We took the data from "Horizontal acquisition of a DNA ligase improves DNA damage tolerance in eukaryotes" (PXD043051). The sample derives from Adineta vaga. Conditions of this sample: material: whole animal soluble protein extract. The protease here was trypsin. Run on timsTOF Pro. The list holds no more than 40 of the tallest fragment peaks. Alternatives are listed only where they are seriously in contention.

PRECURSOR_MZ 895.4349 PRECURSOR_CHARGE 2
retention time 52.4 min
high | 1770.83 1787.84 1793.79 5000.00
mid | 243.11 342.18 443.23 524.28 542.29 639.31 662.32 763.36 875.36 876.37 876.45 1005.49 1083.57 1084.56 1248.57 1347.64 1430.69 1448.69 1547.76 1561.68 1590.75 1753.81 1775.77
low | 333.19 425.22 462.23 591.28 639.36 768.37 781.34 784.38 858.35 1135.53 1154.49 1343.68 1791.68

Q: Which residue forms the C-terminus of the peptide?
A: Lysine, symbol K.

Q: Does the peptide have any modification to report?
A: None to report.

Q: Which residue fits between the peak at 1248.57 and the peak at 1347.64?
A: The distance between the peaks is 99.07, which fits the residue mass of valine (V), 99.07.

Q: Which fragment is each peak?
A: 333.19 -> y2 +WK, 462.23 -> y3 +E, 591.28 -> y4 +E, 662.32 -> y5 +A, 763.36 -> y6 +T, 876.45 -> y7 +L, 1005.49 -> y8 +E, 1248.57 -> y10 +NE, 1347.64 -> y11 +V, 1448.69 -> y12 +T, 1547.76 -> y13 +V, 243.11 -> b2 +NQ, 342.18 -> b3 +V, 443.23 -> b4 +T, 542.29 -> b5 +V, 1430.69 -> y12-H2O, 425.22 -> b4-H2O, 524.28 -> b5-H2O, 639.31 -> b6-NH3

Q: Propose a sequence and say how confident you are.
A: NQVTVNEELTAEEWK, probability 99%

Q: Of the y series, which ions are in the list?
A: y2, y3, y4, y5, y6, y7, y8, y10, y11, y12 and y13.

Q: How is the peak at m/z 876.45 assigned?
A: Ion: y7. m/z: 876.45. Corresponds to the last 7 residues (LTAEEWK), charge 1+.

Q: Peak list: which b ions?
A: b2, b3, b4 and b5.